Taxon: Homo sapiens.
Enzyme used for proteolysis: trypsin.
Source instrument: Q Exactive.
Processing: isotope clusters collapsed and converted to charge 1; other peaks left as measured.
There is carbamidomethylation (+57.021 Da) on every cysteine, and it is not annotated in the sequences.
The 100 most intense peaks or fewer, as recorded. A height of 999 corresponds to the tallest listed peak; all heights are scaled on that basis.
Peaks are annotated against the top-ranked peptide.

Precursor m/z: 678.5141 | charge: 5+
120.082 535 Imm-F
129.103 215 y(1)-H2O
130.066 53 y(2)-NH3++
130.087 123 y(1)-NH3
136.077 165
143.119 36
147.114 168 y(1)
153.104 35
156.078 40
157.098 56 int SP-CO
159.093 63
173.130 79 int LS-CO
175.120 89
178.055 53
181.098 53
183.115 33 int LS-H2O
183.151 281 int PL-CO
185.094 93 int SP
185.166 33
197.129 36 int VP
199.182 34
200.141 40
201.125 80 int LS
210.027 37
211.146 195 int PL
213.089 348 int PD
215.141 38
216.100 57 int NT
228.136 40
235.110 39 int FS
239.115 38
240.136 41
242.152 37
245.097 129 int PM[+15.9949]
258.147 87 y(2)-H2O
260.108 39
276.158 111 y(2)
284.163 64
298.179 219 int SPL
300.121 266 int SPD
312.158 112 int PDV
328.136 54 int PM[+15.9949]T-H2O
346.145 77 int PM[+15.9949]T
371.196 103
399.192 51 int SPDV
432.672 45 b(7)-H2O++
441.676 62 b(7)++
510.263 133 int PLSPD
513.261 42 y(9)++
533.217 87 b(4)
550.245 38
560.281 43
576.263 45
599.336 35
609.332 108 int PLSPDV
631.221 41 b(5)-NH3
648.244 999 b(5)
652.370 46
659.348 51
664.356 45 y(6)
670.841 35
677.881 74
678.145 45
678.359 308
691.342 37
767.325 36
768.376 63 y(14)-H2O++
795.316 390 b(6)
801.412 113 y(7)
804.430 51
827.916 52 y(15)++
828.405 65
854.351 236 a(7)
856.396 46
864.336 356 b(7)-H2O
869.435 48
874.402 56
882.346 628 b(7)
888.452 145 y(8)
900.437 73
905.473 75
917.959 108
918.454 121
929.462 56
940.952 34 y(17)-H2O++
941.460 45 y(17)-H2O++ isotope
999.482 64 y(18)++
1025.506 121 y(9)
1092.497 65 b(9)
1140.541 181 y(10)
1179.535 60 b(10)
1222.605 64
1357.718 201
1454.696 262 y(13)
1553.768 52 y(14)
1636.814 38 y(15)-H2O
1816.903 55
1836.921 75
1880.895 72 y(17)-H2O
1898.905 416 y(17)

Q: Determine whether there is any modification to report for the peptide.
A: Yes, the peptide is modified: oxidation on M15.

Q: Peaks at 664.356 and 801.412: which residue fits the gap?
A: Spacing 137.056 -> histidine (H), residue mass 137.059.

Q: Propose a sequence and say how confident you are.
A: RCSEDFSPLSPDVPM[+15.9949]TVNTVDHSHSTTVEK
Confidence in the match: 0.98
Also possible: none in contention

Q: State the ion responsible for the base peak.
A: That's b(5) at m/z 648.244, in other words the first 5 residues (RCSED), charge 1+.

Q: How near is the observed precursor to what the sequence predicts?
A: The calculated value is m/z 678.5142, and the resulting error is -0.2 ppm.

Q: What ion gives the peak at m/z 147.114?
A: The signal at m/z 147.114 corresponds to y(1), namely the last residue (K), charge 1+.